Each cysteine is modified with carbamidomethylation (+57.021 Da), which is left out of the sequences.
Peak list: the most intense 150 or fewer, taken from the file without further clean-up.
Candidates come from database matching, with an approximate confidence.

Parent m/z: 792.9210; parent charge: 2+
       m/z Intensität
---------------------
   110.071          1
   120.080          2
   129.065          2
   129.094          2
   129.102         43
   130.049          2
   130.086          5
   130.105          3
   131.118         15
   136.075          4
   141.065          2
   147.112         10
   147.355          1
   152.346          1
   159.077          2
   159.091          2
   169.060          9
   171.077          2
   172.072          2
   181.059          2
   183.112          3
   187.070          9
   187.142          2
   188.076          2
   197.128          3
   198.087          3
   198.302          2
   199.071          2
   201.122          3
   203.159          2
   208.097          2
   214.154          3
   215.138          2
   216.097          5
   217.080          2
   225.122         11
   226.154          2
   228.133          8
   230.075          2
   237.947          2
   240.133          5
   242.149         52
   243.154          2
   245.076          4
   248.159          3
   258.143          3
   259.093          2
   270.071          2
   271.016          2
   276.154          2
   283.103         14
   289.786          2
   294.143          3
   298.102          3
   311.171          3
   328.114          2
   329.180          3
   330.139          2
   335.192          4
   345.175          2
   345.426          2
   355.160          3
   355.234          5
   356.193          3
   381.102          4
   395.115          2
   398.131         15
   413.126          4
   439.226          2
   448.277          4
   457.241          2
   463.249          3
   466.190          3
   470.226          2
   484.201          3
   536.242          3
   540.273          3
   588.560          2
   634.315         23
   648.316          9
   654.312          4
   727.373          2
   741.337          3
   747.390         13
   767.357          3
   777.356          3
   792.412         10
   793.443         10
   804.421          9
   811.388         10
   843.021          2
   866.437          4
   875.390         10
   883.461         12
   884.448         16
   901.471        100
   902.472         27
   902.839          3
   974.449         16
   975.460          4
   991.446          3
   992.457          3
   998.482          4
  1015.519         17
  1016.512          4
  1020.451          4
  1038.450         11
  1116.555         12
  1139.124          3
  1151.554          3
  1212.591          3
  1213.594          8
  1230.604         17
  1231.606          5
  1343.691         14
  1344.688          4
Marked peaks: 147.112 (y1+) | 248.159 (y2+) | 463.249 (y4+) | 634.315 (y6+) | 747.390 (y7+) | 804.421 (y8+) | 901.471 (y9+) | 1015.519 (y10+) | 1116.555 (y11+) | 1230.604 (y12+) | 1343.691 (y13+) | 242.149 (b2+) | 355.234 (b3+) | 129.102 (y1-H2O+) | 130.086 (y1-NH3+) | 345.175 (y3-NH3+) | 883.461 (y9-H2O+) | 884.448 (y9-NH3+) | 998.482 (y10-NH3+) | 1212.591 (y12-H2O+) | 1213.594 (y12-NH3+) | 727.373 (y14-H2O++) | 225.122 (b2-NH3+) | 214.154 (a2+) | 172.072 (internal GN) | 198.087 (internal NT-H2O) | 216.097 (internal NT) | 228.133 (internal IN) | 311.171 (internal INT-H2O) | 329.180 (internal INT) | 330.139 (internal NTN) | 356.193 (internal QIN) | 439.226 (internal PGIGN) | 457.241 (internal QINT) | 540.273 (internal PGIGNT) | 130.105 (y1-H2O+ M+1) | 243.154 (b2+ M+1) | 902.472 (y9+ M+1) | 1231.606 (y12+ M+1) | 1344.688 (y13+ M+1)
Assignment: LQINTNPGIGNTNTK - 99%
Mods: none
Elemental formula: C66H113N21O24
Mass error: +0.4 ppm
Intensity explained: 61%
Bonds covered: 11 of 14
Species: Mytilus edulis

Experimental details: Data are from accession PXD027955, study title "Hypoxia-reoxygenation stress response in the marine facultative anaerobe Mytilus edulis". Species: Mytilus edulis. Sample conditions: material: digestive gland mitochondria; extract: phosphoprotein enrichment; treatment: normoxic control. The protease here was trypsin. The instrument was Q Exactive.